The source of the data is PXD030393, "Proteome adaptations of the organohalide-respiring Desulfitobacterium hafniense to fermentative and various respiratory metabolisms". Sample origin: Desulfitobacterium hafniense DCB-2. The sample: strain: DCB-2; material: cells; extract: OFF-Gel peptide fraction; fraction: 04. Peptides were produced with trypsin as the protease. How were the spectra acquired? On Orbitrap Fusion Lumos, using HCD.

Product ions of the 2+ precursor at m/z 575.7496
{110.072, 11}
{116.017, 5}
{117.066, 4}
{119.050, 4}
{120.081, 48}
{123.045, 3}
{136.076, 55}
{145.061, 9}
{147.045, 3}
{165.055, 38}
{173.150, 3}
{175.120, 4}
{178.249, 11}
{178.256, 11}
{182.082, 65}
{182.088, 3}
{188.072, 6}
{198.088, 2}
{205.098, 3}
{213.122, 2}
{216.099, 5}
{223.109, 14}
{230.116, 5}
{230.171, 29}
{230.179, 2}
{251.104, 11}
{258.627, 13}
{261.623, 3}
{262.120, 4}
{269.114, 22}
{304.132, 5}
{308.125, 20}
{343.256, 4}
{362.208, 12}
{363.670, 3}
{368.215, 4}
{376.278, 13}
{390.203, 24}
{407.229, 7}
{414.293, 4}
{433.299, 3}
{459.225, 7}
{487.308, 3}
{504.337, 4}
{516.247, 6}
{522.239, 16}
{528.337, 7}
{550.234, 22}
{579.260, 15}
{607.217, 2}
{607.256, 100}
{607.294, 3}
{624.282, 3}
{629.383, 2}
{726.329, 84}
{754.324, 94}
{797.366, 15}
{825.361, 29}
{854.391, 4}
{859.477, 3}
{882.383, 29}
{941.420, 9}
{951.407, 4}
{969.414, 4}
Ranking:
* [+229.1629]-C[+57.0215]C[+57.0215]GFAGSY: 0.99
Formula: C46[13C]4H72N11[15N]O15S2
Monoisotopic mass: 1149.4786 Da
Matched intensity: 76%
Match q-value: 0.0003
Source protein: 4Fe-4S ferredoxin-type domain-containing protein (Dhaf_3083, B8G045)
Position in protein: 644-651
Observed mass: 1149.485 Da
Cleavage: one end was not made by the enzyme
Order not fixed by the main ion series: none
Ion assignments: [(117.066, "internal GS-CO"), (120.081, "imm(F)"), (136.076, "imm(Y)"), (145.061, "internal GS"), (182.082, "y1"), (198.088, "internal AGS-H2O"), (205.098, "internal GF"), (216.099, "internal AGS"), (230.171, "cleaved tag"), (251.104, "y2-H2O"), (269.114, "y2"), (308.125, "y3-H2O"), (362.208, "a1"), (390.203, "b1"), (522.239, "a2"), (550.234, "b2"), (579.260, "a3"), (607.256, "b3"), (726.329, "a4"), (754.324, "b4"), (797.366, "a5"), (825.361, "b5"), (854.391, "a6"), (882.383, "b6"), (941.420, "a7"), (951.407, "b7-H2O"), (969.414, "b7")]